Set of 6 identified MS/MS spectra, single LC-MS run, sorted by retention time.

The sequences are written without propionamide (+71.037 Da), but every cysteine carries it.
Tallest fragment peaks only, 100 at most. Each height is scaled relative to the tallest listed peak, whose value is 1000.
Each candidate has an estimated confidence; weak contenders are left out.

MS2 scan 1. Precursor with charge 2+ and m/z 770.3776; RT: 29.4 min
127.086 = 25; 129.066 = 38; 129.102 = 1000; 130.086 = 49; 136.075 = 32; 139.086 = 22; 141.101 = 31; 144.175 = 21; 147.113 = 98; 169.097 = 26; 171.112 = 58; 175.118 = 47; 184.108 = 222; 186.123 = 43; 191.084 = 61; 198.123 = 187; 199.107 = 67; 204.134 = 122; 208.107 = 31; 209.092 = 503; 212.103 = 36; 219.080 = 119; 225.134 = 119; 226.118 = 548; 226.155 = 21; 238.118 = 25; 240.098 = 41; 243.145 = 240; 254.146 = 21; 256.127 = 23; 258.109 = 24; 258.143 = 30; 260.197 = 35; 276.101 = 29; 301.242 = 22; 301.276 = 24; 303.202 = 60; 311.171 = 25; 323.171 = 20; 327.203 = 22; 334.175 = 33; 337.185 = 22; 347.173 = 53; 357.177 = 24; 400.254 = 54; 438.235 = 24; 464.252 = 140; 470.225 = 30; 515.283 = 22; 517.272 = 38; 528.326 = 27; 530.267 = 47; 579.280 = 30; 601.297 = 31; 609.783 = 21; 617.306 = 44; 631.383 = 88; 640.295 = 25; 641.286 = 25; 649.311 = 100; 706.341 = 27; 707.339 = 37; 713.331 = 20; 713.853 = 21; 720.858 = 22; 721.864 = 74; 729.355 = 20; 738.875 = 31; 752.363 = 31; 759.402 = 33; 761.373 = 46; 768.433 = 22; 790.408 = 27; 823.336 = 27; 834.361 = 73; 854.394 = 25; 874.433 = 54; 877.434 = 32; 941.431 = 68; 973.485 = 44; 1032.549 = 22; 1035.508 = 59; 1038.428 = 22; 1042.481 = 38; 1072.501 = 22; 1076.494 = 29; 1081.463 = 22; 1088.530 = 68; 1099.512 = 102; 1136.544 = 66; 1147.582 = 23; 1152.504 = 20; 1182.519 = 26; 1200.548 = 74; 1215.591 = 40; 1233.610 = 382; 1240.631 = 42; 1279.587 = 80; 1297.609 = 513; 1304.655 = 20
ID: NKPTGTSFQDGM[+15.9949]LK, very high, 99%
Share of listed intensity explained: 55%
Annotated peaks: y1 (147.113) | y2 (260.197) | y4 (464.252) | y5 (579.280) | y6 (707.339) | y7 (854.394) | y8 (941.431) | y9 (1042.481) | y10 (1099.512) | y11 (1200.548) | y12 (1297.609) | y12++ (649.311) | b2 (243.145) | b10 (1076.494) | y1-H2O (129.102) | y1-NH3 (130.086) | y4-CH4SO (400.254) | y5-CH4SO (515.283) | y7-CH4SO (790.408) | y8-CH4SO (877.434) | y10-CH4SO (1035.508) | y12-CH4SO (1233.610) | y12-H2O (1279.587) | y12-CH4SO++ (617.306) | y12-H2O++ (640.295) | b2-H2O (225.134) | b2-NH3 (226.118) | b3-NH3 (323.171) | prec-H2O++ (761.373) | PTG-H2O internal (238.118) | PTG internal (256.127) | KPT internal (327.203) | PTGT internal (357.177)

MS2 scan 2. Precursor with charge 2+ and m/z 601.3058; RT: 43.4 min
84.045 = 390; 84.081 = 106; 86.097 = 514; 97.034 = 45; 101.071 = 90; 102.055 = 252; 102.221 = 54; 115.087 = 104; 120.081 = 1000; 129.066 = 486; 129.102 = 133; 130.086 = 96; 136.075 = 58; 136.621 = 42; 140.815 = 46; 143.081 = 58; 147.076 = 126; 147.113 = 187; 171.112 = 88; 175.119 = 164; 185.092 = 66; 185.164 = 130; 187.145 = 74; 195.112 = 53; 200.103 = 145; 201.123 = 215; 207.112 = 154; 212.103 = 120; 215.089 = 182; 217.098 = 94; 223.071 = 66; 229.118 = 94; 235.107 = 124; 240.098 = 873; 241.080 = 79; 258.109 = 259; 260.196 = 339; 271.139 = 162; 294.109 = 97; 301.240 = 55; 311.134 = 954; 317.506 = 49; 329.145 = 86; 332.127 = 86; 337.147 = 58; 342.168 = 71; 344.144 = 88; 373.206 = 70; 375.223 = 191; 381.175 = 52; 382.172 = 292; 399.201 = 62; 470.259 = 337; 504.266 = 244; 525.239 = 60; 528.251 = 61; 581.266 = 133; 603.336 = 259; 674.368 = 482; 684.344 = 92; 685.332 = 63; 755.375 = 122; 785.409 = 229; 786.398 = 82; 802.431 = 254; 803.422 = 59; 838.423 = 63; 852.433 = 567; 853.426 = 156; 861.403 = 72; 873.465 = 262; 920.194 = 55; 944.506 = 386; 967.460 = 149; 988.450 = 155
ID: EQAAQAVEDLK, very high, 99%
Share of listed intensity explained: 59%
Annotated peaks: y1 (147.113) | y2 (260.196) | y3 (375.223) | y4 (504.266) | y5 (603.336) | y6 (674.368) | y7 (802.431) | y8 (873.465) | y9 (944.506) | b2 (258.109) | b3 (329.145) | y1-H2O (129.102) | y1-NH3 (130.086) | y7-NH3 (785.409) | b2-H2O (240.098) | b2-NH3 (241.080) | b3-H2O (311.134) | b4-H2O (382.172) | b6-H2O (581.266) | a1 (102.055) | AA-CO internal (115.087) | AA internal (143.081) | AV internal (171.112) | QA internal (200.103) | VE-CO internal (201.123) | VE internal (229.118) | QAA internal (271.139) | VED internal (344.144) | QAAQ internal (399.201) | imm E-H2O (84.045) | imm K-NH3 (84.081) | imm L/I (86.097) | imm Q (101.071)

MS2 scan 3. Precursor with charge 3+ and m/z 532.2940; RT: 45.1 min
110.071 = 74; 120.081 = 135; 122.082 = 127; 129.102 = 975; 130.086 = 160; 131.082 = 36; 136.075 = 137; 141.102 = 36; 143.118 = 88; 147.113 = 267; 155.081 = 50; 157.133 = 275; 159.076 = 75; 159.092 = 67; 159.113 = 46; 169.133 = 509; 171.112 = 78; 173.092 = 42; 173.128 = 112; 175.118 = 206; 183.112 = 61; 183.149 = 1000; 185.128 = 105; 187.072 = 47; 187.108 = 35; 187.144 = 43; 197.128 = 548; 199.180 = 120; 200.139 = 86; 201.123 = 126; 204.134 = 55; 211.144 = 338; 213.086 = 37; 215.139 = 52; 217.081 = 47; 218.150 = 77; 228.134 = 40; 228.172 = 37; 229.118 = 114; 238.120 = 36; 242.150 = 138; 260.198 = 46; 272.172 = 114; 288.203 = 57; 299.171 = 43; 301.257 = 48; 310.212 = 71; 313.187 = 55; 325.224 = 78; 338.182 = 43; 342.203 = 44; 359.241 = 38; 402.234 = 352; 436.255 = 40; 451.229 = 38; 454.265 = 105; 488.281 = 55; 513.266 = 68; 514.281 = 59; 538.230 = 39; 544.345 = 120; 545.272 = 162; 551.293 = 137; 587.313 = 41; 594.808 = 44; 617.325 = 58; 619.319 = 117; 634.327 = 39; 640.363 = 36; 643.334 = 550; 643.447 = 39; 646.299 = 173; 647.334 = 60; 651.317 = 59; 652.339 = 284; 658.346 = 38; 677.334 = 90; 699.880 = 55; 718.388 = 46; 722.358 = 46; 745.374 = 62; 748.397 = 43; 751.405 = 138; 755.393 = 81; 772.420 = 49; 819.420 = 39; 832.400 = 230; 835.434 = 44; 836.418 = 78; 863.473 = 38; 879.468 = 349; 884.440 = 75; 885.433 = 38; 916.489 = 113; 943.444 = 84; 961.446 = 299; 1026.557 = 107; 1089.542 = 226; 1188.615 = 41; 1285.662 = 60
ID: VPIPVKESVDEPSAK, very high, 99%
Share of listed intensity explained: 45%
Annotated peaks: y1 (147.113) | y2 (218.150) | y4 (402.234) | y6 (646.299) | y7 (745.374) | y8 (832.400) | y9 (961.446) | y10 (1089.542) | y10++ (545.272) | y11 (1188.615) | y11++ (594.808) | y12 (1285.662) | y12++ (643.334) | y13++ (699.880) | y14++ (748.397) | b2 (197.128) | b3 (310.212) | y1-H2O (129.102) | y1-NH3 (130.086) | y2-H2O (200.139) | y2-NH3 (201.123) | y5-H2O (513.266) | y9-H2O (943.444) | y12-H2O++ (634.327) | a2 (169.133) | PVK internal (325.224) | PVKE internal (454.265) | PVKESV internal (640.363)

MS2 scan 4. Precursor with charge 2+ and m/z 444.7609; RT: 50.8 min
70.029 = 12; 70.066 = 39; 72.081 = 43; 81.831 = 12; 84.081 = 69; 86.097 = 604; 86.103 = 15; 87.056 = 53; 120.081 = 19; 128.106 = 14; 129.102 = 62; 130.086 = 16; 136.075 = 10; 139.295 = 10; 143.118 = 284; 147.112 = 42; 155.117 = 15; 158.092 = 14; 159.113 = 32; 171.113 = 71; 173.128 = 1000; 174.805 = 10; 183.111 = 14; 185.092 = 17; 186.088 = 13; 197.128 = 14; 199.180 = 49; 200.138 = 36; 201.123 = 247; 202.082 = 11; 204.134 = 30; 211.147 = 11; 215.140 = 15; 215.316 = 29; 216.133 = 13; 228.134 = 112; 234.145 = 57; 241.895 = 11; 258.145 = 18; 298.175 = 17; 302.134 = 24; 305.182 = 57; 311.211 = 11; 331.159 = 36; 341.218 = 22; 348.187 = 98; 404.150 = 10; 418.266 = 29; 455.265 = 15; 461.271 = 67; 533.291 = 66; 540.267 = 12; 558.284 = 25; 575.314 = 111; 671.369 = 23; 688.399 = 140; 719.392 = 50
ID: SLLNLNSK, very high, 99%
Share of listed intensity explained: 72%
Annotated peaks: y1 (147.112) | y2 (234.145) | y3 (348.187) | y4 (461.271) | y5 (575.314) | y6 (688.399) | b2 (201.123) | y1-H2O (129.102) | y1-NH3 (130.086) | y2-H2O (216.133) | y3-NH3 (331.159) | y5-NH3 (558.284) | y6-NH3 (671.369) | b2-H2O (183.111) | a2 (173.128) | LN-CO internal (200.138) | NS internal (202.082) | LN internal (228.134) | LLN internal (341.218) | imm K-NH3 (84.081) | imm L/I (86.097) | imm N (87.056)

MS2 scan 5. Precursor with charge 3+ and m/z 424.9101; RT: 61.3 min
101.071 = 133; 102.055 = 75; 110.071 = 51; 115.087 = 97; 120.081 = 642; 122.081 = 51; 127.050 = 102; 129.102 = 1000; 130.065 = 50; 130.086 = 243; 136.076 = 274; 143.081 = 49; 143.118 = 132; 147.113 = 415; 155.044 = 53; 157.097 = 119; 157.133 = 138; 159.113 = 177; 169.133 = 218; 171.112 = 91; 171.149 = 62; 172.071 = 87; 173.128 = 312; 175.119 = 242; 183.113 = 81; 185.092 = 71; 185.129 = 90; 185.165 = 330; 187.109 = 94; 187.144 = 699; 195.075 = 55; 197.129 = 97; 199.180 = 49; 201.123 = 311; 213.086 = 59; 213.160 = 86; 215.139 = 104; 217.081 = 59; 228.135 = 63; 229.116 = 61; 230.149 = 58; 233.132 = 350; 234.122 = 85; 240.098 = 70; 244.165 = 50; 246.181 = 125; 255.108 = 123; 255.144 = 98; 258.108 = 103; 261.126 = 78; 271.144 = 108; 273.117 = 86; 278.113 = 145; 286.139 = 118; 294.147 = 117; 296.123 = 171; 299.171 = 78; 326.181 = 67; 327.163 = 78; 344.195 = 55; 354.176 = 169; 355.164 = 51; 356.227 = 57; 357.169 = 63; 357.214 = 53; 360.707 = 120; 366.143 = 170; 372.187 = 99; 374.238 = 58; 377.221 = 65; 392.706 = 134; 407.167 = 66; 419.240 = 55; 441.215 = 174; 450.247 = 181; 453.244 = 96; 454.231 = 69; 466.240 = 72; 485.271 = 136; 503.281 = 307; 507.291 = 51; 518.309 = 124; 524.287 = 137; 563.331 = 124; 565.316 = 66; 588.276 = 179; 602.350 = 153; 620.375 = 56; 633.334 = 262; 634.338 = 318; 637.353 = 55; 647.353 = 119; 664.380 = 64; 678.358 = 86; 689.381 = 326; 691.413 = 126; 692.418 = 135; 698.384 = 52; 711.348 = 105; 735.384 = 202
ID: GNTVVISVEQVK, very high, 99%
Share of listed intensity explained: 28%
Annotated peaks: y1 (147.113) | y2 (246.181) | y3 (374.238) | y4 (503.281) | y5 (602.350) | y6 (689.381) | b2 (172.071) | b3 (273.117) | b4 (372.187) | y1-H2O (129.102) | y1-NH3 (130.086) | y3-H2O (356.227) | y3-NH3 (357.214) | y4-H2O (485.271) | b2-NH3 (155.044) | b3-H2O (255.108) | b4-H2O (354.176) | b4-NH3 (355.164) | b5-H2O (453.244) | b5-NH3 (454.231) | a4 (344.195) | imm Q (101.071) | imm E (102.055)
Likely also present: GVAINFVK/2 at m/z 424.26, with b2 (157.097) | b3 (228.135) | y4 (507.291) | y5 (620.375) | y6 (691.413)

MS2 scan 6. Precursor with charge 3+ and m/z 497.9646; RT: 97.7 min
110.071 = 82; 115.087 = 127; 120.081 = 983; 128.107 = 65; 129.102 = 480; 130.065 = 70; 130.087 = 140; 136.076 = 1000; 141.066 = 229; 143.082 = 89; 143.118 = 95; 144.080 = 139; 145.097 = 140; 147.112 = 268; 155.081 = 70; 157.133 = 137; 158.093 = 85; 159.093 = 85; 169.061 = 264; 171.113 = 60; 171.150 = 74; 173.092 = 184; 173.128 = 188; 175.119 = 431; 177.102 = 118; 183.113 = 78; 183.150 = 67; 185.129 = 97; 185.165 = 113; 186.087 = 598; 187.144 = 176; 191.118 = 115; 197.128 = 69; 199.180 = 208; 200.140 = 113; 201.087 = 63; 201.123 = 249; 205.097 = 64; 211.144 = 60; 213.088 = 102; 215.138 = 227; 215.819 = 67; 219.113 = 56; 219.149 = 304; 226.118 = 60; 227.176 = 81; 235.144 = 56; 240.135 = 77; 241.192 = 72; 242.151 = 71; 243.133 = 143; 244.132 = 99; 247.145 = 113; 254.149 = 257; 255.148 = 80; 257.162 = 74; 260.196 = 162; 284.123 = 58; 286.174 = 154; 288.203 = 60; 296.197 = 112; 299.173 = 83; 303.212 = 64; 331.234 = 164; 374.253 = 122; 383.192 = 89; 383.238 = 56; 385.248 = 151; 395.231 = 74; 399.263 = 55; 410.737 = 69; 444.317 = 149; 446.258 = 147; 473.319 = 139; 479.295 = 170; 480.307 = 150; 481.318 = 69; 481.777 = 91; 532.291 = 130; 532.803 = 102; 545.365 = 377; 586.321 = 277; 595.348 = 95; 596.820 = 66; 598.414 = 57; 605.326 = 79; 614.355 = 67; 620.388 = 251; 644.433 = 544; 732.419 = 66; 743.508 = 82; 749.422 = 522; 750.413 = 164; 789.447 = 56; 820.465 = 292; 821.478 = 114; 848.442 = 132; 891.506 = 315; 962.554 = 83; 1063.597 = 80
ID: KQISEYVVTLALK, very high, 99%
Share of listed intensity explained: 32%
Annotated peaks: y1 (147.112) | y2 (260.196) | y3 (331.234) | y4 (444.317) | y5 (545.365) | y6 (644.433) | y7 (743.508) | b2 (257.162) | b5 (586.321) | b7 (848.442) | y1-H2O (129.102) | y1-NH3 (130.087) | b2-NH3 (240.135) | b2-H2O++ (120.081) | TLA internal (286.174) | imm Y (136.076)

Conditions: The study isolates and characterises a virophage (PgVV-14T) that co-infects the alga Phaeocystis globosa together with the giant virus PgV-14T. Proteomics was done on purified viral particles, a virophage-only lysate, and infected versus control cells at early, middle and late infection (4, 6 and 8 h). Viral lysates: SDS lysis, SDS-PAGE and in-gel trypsin digestion, 60 min gradient. Cells: SDS lysis, bead beating and sonication, S-Trap in-solution trypsin digestion, 120 min gradient. Nano-LC-MS/MS on Q Exactive Plus or HF, positive mode, data-dependent HCD. Recorded for this sample: method: Q Exactive HF. enzyme=trypsin. Fragmented by HCD.